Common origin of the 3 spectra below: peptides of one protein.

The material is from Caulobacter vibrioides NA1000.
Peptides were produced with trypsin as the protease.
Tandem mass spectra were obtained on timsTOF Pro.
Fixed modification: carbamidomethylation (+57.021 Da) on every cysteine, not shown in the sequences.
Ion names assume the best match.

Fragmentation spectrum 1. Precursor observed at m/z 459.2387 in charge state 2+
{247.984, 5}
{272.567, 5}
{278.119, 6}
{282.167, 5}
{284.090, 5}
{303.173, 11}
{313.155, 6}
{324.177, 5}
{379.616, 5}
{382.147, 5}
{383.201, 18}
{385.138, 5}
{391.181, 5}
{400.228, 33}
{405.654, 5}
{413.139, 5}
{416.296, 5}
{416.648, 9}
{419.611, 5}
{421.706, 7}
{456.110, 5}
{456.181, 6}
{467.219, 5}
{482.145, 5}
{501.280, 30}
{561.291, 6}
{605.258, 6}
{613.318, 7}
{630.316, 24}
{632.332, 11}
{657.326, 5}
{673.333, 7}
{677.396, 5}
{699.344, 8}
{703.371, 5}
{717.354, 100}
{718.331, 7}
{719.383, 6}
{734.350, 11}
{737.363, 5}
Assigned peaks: 303.173 -> y2; 383.201 -> y3-17; 400.228 -> y3; 501.280 -> y4; 630.316 -> y5; 699.344 -> y6-18; 717.354 -> y6
Proposed peptide: SLSETPQR [99%]

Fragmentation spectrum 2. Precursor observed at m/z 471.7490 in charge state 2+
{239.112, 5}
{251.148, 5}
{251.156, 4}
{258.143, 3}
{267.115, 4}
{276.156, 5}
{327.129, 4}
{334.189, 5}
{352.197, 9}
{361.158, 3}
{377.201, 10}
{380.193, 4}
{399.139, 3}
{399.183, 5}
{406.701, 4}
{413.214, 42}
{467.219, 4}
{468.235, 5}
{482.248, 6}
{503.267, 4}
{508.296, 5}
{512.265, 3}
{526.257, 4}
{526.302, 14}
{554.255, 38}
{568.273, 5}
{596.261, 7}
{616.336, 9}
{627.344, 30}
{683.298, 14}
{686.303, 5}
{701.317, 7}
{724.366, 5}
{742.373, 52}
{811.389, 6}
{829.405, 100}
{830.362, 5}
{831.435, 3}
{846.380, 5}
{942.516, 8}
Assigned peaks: 251.148 -> internal LH; 258.143 -> y2-18; 276.156 -> y2; 334.189 -> internal TLH-18; 352.197 -> internal TLH; 380.193 -> internal LHE; 399.183 -> b4-18; 413.214 -> y3; 512.265 -> b5-18; 526.302 -> y4; 627.344 -> y5; 724.366 -> y6-18; 742.373 -> y6; 811.389 -> y7-18; 829.405 -> y7
Proposed peptide: ISDTLHEK [99%]

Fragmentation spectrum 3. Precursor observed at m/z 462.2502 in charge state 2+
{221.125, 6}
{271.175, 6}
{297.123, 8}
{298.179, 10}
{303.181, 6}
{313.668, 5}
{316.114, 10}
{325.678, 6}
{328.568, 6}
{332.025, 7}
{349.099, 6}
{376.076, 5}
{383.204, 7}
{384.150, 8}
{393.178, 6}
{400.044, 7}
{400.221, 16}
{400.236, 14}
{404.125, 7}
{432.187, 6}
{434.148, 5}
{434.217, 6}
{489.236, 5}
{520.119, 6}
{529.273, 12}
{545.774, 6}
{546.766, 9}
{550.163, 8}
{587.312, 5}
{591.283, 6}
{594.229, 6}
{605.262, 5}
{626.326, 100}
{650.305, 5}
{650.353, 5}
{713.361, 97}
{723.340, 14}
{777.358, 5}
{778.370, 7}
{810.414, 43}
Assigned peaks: 298.179 -> b3; 303.181 -> y3; 313.668 -> y6^2+; 383.204 -> y4-17; 400.236 -> y4; 529.273 -> y5; 626.326 -> y6; 713.361 -> y7; 810.414 -> y8
Proposed peptide: LPSPEPGAR [99%]

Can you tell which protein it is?
ATP-dependent DNA helicase (CCNA_00694, A0A0H3C6D8).

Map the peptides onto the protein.
SLSETPQR (323-330), ISDTLHEK (462-469), LPSPEPGAR (715-723).

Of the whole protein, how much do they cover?
They cover 3% of the protein, 25 of its 855 residues.